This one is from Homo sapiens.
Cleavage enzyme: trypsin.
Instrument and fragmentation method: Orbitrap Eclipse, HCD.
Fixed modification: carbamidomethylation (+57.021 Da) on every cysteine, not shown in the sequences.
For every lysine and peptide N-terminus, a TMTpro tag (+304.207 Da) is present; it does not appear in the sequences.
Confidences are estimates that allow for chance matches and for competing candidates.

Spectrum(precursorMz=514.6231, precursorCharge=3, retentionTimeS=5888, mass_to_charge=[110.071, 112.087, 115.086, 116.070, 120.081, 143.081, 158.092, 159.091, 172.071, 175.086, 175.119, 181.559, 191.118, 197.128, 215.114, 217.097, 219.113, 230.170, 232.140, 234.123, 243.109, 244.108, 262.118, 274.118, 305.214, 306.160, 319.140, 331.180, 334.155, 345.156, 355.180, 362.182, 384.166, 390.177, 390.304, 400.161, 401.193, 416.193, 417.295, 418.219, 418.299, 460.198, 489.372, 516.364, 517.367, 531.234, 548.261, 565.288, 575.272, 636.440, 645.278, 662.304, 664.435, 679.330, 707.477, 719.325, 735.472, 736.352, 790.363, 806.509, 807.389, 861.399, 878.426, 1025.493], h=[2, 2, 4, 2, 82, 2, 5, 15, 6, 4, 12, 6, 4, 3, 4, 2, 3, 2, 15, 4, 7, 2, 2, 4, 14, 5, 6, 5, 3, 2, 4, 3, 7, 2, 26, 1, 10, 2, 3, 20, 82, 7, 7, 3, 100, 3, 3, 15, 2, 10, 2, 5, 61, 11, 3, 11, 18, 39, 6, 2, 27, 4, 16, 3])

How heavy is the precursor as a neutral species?
M = (m/z − 1.00728) × 3 = 1540.847 Da.

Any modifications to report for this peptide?
No, nothing to report.

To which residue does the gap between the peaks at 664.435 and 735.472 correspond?
Gap: 71.037 | Match: alanine (A) | Residue mass: 71.037

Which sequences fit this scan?
IVFAAGNFWGR
Estimated probability: 99%

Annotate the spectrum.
[(112.09, "immonium R-NH3"), (115.09, "internal-AA-CO"), (120.08, "immonium F"), (143.08, "internal-AA"), (158.09, "y_1-NH3"), (159.09, "immonium W"), (172.07, "internal-GN"), (175.12, "y_1"), (191.12, "internal-FA-CO"), (215.11, "y_2-NH3"), (219.11, "internal-FA"), (232.14, "y_2"), (234.12, "internal-NF-CO"), (243.11, "internal-AGN"), (244.11, "internal-WG"), (262.12, "internal-NF"), (305.21, "cleaved tag"), (306.16, "internal-FW-CO"), (319.14, "internal-GNF"), (334.16, "internal-FW"), (390.18, "internal-AGNF"), (390.30, "a_1"), (401.19, "y_3-NH3"), (418.22, "y_3"), (418.30, "b_1"), (489.37, "a_2"), (517.37, "b_2"), (548.26, "y_4-NH3"), (565.29, "y_4"), (636.44, "a_3"), (662.30, "y_5-NH3"), (664.44, "b_3"), (679.33, "y_5"), (707.48, "a_4"), (719.33, "y_6-NH3"), (735.47, "b_4"), (736.35, "y_6"), (790.36, "y_7-NH3"), (806.51, "b_5"), (807.39, "y_7"), (861.40, "y_8-NH3"), (878.43, "y_8"), (1025.49, "y_9")]